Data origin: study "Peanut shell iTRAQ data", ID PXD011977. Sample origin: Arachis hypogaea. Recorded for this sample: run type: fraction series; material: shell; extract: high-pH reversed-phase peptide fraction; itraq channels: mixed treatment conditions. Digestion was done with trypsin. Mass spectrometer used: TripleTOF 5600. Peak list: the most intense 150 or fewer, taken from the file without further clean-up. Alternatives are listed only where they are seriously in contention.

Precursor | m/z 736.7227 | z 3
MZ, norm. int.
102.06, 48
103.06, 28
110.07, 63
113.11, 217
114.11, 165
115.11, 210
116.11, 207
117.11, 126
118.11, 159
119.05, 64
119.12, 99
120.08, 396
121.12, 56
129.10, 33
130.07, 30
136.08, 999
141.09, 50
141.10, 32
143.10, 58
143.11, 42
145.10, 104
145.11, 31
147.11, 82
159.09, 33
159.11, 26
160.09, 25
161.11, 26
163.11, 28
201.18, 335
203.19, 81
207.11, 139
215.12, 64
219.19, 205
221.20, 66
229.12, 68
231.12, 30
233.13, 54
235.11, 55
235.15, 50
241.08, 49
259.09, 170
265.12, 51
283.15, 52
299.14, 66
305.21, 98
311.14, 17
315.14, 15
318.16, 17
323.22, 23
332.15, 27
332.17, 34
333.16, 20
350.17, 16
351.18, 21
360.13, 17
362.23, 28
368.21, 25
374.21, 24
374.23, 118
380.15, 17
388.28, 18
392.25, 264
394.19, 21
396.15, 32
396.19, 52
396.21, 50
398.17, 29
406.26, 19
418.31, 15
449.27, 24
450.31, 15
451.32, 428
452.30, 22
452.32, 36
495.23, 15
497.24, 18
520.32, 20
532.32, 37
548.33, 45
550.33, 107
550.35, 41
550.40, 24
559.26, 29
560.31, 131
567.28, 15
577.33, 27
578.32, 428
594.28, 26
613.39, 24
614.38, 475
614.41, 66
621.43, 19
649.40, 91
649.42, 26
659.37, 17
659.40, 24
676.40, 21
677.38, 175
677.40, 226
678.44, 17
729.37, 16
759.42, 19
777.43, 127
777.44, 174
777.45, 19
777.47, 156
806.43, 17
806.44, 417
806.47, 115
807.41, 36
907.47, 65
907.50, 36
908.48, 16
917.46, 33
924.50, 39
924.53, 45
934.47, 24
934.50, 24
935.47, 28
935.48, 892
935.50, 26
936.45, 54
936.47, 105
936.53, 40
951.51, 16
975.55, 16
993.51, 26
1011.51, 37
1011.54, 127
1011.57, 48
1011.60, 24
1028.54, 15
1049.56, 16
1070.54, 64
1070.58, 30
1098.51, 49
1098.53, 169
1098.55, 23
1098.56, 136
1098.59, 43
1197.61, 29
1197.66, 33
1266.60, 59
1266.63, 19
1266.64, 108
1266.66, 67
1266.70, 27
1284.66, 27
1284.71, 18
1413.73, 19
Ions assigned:
* 451.32 = y1
* 614.38 = y2
* 777.44 = y3
* 924.50 = y4
* 1011.54 = y5
* 392.25 = b1
* 578.32 = b2
* 677.40 = b3
* 806.44 = b4
* 935.48 = b5
* 1098.53 = b6
* 1197.61 = b7
* 1284.66 = b8
* 807.41 = y10-NH3 2+
* 560.31 = b2-H2O
* 917.46 = b5-H2O
* 1266.64 = b8-H2O
* 550.33 = a2
* 649.40 = a3
* 241.08 = internal-EE-H2O
* 259.09 = internal-EE
* 311.14 = internal-FY
* 350.17 = internal-YVS
* 398.17 = internal-SFY
* 497.24 = internal-YVSF
* 102.06 = E immonium
* 136.08 = Y immonium
* 159.09 = W immonium
* 305.21 = tag ion
* 113.11 = reporter
* 114.11 = reporter
* 115.11 = reporter
* 116.11 = reporter
* 117.11 = reporter
* 118.11 = reporter
* 119.12 = reporter
* 452.32 = y1 13C
Best candidate: (+304.21)-SWVEEYVSFYYK(+304.21) (near certain, 99%)
Mods: an iTRAQ 8-plex tag on the N-terminus and an iTRAQ 8-plex tag on K12; Chemical formula: C93[13C]14H150N20[15N]2O28; Calculated monoisotopic mass: 2207.1400 Da; Mass error: +2.8 ppm; Share of listed intensity explained: 55%; Neutral mass: 2207.146 Da; Residues the ladder does not order: none